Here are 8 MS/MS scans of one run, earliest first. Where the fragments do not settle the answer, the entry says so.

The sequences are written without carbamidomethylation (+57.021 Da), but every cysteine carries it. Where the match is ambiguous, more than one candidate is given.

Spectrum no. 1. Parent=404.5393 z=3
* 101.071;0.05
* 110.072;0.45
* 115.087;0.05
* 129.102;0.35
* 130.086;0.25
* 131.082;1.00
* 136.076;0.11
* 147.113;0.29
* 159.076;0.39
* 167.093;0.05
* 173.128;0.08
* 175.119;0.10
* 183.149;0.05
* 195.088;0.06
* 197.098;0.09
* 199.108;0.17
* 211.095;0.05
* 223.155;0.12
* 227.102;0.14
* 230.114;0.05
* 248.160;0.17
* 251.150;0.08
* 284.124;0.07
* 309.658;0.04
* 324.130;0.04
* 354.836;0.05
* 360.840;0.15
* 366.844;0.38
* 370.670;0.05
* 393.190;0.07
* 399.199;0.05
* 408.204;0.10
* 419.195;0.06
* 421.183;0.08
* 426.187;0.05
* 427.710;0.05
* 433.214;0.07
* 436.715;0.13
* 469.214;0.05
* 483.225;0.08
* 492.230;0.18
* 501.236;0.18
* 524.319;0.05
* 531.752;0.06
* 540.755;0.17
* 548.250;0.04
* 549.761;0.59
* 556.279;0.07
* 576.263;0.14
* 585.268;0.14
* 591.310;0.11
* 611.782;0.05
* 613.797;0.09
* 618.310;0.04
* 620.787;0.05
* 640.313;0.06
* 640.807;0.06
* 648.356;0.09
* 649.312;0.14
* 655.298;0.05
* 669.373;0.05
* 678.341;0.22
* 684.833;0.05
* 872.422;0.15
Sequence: LPEGHSSQQTK
Match confidence: confident
What each peak is: 101.071 [imm. Q], 110.072 [imm. H], 129.102 [y1-H2O], 130.086 [y1-NH3], 147.113 [y1], 183.149 [a2], 248.160 [y2], 284.124 [int. PEG], 324.130 [int. EGH], 366.844 [y10+++], 399.199 [y7-H2O++], 408.204 [y7++], 421.183 [int. PEGH], 427.710 [y8-H2O++], 436.715 [y8++], 492.230 [y9-H2O++], 501.236 [y9++], 540.755 [y10-H2O++], 549.761 [y10++], 591.310 [y5], 678.341 [y6], 872.422 [y8]

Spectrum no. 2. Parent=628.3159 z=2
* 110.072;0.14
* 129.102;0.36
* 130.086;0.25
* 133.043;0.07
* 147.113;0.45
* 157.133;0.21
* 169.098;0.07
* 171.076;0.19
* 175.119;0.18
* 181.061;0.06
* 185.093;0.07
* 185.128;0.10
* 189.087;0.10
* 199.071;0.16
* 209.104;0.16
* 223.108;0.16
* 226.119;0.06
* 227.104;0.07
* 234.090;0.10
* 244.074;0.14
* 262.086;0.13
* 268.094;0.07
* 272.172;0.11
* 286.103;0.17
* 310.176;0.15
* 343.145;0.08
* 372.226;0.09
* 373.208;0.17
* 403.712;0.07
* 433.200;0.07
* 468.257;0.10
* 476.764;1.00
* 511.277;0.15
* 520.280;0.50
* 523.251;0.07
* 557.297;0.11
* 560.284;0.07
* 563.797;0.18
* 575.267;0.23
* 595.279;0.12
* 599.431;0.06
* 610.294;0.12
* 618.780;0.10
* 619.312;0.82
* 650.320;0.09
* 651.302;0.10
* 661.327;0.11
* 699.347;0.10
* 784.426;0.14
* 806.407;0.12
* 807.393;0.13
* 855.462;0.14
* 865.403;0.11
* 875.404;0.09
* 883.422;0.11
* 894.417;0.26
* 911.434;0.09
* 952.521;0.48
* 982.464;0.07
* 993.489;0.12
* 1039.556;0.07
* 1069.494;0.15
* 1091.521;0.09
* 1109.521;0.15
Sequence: ESSPAARPSPEK
Match confidence: confident
What each peak is: 129.102 [y1-H2O], 130.086 [y1-NH3], 147.113 [y1], 169.098 [int. PA], 185.093 [int. SP], 189.087 [a2], 199.071 [b2-H2O], 227.104 [int. PE], 286.103 [b3-H2O], 373.208 [y3], 476.764 [y9++], 511.277 [y10-H2O++], 520.280 [y10++], 557.297 [y5], 563.797 [y11++], 619.312 [p-H2O++], 699.347 [b7], 784.426 [y7], 855.462 [y8], 883.422 [b9], 952.521 [y9], 1039.556 [y10], 1091.521 [b11-H2O], 1109.521 [b11]

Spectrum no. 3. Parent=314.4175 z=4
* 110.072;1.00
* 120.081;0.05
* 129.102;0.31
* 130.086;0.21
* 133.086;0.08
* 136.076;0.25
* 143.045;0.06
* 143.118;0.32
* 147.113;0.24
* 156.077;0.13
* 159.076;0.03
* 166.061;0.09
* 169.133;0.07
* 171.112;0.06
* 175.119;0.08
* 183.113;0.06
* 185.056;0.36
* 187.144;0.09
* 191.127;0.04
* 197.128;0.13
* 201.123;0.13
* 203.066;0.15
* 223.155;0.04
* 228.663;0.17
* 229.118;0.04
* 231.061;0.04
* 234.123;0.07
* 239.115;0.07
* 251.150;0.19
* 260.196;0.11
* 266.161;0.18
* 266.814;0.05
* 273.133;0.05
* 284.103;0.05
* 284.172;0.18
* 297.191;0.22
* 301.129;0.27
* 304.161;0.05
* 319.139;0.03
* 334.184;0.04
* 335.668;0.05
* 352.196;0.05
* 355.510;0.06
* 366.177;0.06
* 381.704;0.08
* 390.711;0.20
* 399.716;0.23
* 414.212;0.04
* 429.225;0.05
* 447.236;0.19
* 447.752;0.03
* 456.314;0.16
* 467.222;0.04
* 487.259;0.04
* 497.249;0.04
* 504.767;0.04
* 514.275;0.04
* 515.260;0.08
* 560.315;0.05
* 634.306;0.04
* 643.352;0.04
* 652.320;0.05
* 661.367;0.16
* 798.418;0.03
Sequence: LDDLHTLYHK
Match confidence: confident
What each peak is: 110.072 [imm. H], 129.102 [y1-H2O], 130.086 [y1-NH3], 136.076 [imm. Y], 147.113 [y1], 201.123 [a2], 203.066 [int. DD-CO], 223.155 [int. LH-CO], 229.118 [b2], 231.061 [int. DD], 239.115 [int. HT], 251.150 [int. LH], 266.161 [y2-H2O], 266.814 [y6+++], 273.133 [int. YH-CO], 284.172 [y2], 301.129 [int. YH], 352.196 [int. LHT], 366.177 [int. DLH], 390.711 [y6-H2O++], 399.716 [y6++], 414.212 [int. LYH], 429.225 [y3-H2O], 447.236 [y3], 467.222 [int. DLHT], 504.767 [y8-H2O++], 515.260 [int. HTLY], 560.315 [y4], 643.352 [y5-H2O], 661.367 [y5], 798.418 [y6]

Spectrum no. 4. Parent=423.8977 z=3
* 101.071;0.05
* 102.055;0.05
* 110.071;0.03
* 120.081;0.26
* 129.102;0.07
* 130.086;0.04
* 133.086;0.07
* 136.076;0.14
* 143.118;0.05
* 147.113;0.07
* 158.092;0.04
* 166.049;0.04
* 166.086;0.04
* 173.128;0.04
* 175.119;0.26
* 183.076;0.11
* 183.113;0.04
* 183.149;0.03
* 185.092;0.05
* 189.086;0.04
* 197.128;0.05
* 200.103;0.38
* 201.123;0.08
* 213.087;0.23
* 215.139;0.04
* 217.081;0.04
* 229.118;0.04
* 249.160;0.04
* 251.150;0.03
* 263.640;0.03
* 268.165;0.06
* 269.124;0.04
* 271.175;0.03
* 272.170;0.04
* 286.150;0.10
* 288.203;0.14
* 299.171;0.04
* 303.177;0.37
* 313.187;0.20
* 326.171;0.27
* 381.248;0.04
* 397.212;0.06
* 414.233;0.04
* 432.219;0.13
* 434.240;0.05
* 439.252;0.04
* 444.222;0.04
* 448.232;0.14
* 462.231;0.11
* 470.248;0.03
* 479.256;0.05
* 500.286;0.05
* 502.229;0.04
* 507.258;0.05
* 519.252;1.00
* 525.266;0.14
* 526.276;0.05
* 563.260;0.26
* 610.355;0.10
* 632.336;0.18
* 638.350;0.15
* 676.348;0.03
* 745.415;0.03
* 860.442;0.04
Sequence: AQLPDLLSEQR
Match confidence: confident
What each peak is: 101.071 [imm. Q], 102.055 [imm. E], 158.092 [y1-NH3], 173.128 [int. LS-CO], 175.119 [y1], 183.076 [b2-NH3], 183.113 [int. LS-H2O], 185.092 [int. PD-CO], 189.086 [int. SE-CO], 200.103 [b2], 201.123 [int. LS], 213.087 [int. PD], 217.081 [int. SE], 229.118 [int. DL], 286.150 [y2-NH3], 303.177 [y2], 313.187 [b3], 326.171 [int. LPD], 432.219 [y3], 439.252 [int. LPDL], 470.248 [y8-H2O++], 479.256 [y8++], 502.229 [y4-NH3], 507.258 [b5-H2O], 519.252 [y4], 525.266 [b5], 610.355 [a6], 632.336 [y5], 638.350 [b6], 745.415 [y6], 860.442 [y7]

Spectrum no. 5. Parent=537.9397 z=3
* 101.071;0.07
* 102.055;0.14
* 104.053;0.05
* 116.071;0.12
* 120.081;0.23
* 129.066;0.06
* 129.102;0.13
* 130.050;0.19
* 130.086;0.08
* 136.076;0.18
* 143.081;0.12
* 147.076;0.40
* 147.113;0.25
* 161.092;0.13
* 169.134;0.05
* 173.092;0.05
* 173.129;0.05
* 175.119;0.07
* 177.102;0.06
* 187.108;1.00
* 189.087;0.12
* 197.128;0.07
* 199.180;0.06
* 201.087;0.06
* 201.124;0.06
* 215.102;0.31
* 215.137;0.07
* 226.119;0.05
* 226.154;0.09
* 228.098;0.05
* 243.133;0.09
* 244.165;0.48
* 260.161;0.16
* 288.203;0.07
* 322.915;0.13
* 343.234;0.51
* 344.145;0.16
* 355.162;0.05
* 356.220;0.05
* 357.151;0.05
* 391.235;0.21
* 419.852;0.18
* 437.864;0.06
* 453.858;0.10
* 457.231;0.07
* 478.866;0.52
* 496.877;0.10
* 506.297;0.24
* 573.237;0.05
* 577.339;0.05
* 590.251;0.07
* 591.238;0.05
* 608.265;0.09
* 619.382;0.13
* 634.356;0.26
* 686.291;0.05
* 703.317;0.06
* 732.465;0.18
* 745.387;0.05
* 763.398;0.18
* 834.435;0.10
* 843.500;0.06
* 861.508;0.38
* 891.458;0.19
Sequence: STGFTNLGAEGSVFPK
Match confidence: confident
What each peak is: 102.055 [imm. E], 120.081 [imm. F], 129.102 [y1-H2O], 130.086 [y1-NH3], 147.113 [y1], 161.092 [a2], 189.087 [b2], 226.154 [y2-H2O], 228.098 [b3-H2O], 244.165 [y2], 391.235 [y3], 577.339 [y5], 590.251 [b6-H2O], 591.238 [b6-NH3], 608.265 [b6], 634.356 [y6], 745.387 [y7-H2O], 763.398 [y7], 834.435 [y8], 891.458 [y9]

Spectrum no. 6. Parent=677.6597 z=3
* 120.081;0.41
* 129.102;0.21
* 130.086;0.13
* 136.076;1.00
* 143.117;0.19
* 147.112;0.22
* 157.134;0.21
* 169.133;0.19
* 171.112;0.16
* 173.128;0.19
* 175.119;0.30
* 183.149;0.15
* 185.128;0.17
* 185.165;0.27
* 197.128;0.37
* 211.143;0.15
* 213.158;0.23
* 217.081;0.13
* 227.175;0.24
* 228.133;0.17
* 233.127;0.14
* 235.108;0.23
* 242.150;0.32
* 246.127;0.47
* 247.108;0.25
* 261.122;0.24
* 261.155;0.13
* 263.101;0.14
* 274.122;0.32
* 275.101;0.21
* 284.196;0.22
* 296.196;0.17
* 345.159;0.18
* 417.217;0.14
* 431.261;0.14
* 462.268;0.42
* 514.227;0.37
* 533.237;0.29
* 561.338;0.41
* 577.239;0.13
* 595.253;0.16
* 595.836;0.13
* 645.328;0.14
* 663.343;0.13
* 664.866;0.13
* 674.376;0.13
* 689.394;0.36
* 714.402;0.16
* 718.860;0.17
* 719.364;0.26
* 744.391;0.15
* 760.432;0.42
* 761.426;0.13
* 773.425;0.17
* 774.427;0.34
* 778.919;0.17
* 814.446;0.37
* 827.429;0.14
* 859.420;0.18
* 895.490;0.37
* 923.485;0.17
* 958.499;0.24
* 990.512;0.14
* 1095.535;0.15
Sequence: CIAYSPPFGDYAQVSSLR
Match confidence: confident
What each peak is: 120.081 [imm. F], 136.076 [imm. Y], 175.119 [y1], 246.127 [a2], 274.122 [b2], 345.159 [b3], 462.268 [y4], 514.227 [int. PPFGD], 561.338 [y5], 577.239 [b5-H2O], 595.253 [b5], 689.394 [y6], 718.860 [y13++], 719.364 [y13++ 13C], 760.432 [y7], 923.485 [y8], 1095.535 [y10]

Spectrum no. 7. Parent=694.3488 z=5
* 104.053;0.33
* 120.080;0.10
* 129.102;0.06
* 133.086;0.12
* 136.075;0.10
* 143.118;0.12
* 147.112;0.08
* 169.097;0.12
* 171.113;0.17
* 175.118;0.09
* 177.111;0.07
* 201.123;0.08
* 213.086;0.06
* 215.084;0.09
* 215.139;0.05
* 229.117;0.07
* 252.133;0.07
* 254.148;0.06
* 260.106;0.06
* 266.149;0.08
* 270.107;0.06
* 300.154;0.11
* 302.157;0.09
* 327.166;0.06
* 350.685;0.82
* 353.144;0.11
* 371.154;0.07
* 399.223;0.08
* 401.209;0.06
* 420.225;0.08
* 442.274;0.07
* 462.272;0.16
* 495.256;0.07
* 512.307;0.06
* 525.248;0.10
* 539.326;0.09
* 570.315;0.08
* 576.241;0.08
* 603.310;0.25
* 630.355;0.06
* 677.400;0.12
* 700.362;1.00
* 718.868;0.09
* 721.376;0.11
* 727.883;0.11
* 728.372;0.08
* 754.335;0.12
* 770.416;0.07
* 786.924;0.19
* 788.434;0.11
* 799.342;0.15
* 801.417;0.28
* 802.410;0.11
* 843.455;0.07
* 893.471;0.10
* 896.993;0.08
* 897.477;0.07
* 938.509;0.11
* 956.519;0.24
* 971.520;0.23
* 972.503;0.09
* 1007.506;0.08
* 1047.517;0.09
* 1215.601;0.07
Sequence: GAMPPAPVPAGTPAPPGPATMM(ox)PDGTLGLTPPTTER
Match confidence: tentative
Next best: GAMPPAPVPAGTPAPPGPATM(ox)MPDGTLGLTPPTTER [tentative]
The site of the modification is ambiguous.
What each peak is (first sequence): 104.053 [imm. M], 143.118 [int. LG-CO], 169.097 [int. PA], 171.113 [int. LG], 175.118 [y1], 213.086 [int. PD], 215.139 [int. TL], 252.133 [int. PPG], 260.106 [b3], 266.149 [int. PPA], 270.107 [int. PDG], 300.154 [int. PTT], 302.157 [y5++], 327.166 [int. PAGT], 350.685 [y6++], 371.154 [int. PDGT], 401.209 [y7++], 420.225 [int. PAPPG], 462.272 [int. PPAPV], 495.256 [int. PAGTPA], 525.248 [b6], 603.310 [y5], 700.362 [y6], 718.868 [y14-H2O++], 721.376 [b8], 727.883 [y14++], 801.417 [y7], 897.477 [y8-NH3], 971.520 [y9], 1047.517 [b12], 1215.601 [b14]

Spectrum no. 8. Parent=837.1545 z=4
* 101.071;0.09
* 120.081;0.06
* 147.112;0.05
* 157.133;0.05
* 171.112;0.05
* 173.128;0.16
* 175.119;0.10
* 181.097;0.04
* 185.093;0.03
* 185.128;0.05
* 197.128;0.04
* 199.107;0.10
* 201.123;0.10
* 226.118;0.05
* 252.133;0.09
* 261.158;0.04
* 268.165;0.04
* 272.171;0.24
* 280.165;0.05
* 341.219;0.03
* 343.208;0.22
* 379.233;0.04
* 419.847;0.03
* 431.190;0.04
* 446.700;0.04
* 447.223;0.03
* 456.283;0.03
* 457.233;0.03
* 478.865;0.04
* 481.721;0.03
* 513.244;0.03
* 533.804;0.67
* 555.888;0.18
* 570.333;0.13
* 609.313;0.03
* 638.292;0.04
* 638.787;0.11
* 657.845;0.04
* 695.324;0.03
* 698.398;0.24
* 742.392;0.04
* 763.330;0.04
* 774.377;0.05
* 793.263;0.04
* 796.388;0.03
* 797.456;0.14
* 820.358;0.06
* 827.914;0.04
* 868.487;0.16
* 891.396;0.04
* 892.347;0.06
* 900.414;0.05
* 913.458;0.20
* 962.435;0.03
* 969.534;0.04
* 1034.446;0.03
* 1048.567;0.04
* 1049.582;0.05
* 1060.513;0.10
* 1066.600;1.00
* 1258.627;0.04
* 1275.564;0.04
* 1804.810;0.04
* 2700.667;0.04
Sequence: LAMDFGGAGAAQQGLTDSCQSGGVPTAVQNLAPR
Match confidence: confident
What each peak is: 101.071 [imm. Q], 120.081 [imm. F], 157.133 [a2], 171.112 [int. GL], 175.119 [y1], 181.097 [int. PT-H2O], 185.128 [b2], 197.128 [int. VP], 199.107 [int. PT], 272.171 [y2], 343.208 [y3], 431.190 [b4], 456.283 [y4], 533.804 [y10++], 570.333 [y5], 698.398 [y6], 763.330 [b8], 797.456 [y7], 820.358 [b9], 827.914 [y16++], 868.487 [y8], 891.396 [b10], 962.435 [b11], 969.534 [y9], 1048.567 [y10-H2O], 1049.582 [y10-NH3], 1066.600 [y10], 1275.564 [b14]

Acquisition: Sample organism: Homo sapiens. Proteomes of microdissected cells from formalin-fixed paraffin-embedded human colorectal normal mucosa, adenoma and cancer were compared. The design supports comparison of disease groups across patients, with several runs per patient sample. The sample: material: colorectal tissue, microdissected cells (FFPE); clinical group: adenoma. Proteins were proteolysed with trypsin. Fragmentation technique: HCD.